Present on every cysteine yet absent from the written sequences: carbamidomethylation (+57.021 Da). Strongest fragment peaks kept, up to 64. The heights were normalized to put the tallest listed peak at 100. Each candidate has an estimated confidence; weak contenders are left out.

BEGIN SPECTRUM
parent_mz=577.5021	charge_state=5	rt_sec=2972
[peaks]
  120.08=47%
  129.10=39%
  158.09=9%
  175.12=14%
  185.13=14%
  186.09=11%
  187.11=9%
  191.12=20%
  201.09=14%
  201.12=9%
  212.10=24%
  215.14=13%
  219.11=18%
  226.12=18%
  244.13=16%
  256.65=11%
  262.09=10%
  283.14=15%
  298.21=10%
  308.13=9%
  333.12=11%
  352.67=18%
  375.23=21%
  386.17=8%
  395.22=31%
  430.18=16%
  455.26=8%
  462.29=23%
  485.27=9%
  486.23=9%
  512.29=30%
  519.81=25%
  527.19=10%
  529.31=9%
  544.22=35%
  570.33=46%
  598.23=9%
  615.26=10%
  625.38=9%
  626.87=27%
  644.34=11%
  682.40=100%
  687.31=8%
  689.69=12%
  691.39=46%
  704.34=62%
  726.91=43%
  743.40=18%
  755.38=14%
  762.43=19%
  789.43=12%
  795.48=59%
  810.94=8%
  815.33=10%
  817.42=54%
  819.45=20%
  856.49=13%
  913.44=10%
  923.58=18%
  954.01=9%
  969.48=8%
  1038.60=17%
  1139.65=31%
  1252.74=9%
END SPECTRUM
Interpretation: FANKQDLPNAM(ox)NAAEITDKLGLHSLR
Confidence: very strong
Chemical formula: C124H203N37O40S
Bond coverage: 17 of 25
Residues the ladder does not order: F1-A2, N3-D6, P8-M11, S24-L25
Peak annotations: y6 (682.40), b6 (704.34), y7 (795.48), b7 (817.42), immonium F (120.08), y10 2+ (570.33), y12 2+ (691.39), y13 2+ (726.91), internal-PNAM(ox)N (544.22), y10 (1139.65), y4 (512.29), y11 2+ (626.87), y9 2+ (519.81), internal-PN (212.10), y8 2+ (462.29), y3 (375.23), a2 (191.12), y15 2+ (819.45), y14 2+ (762.43), y8 (923.58), b2 (219.11), b6 2+ (352.67), y9 (1038.60), internal-DK (244.13), internal-PNAM(ox) (430.18), internal-PNA (283.14), y1 (175.12), internal-AE (201.09), internal-IT (215.14), y19 3+ (689.69), a7 (789.43), y4 2+ (256.65), internal-AN (186.09), internal-NAM(ox) (333.12), internal-PNAM(ox)NA (615.26), internal-M(ox)N (262.09), y1-NH3 (158.09), y5 (625.38), internal-SL (201.12), internal-KQDL (485.27), internal-NKQD (486.23), y11 (1252.74), y15-NH3 2+ (810.94), b6-NH3 (687.31), internal-NAAE (386.17)

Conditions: Taxon: Homo sapiens. The fragmentation method was HCD.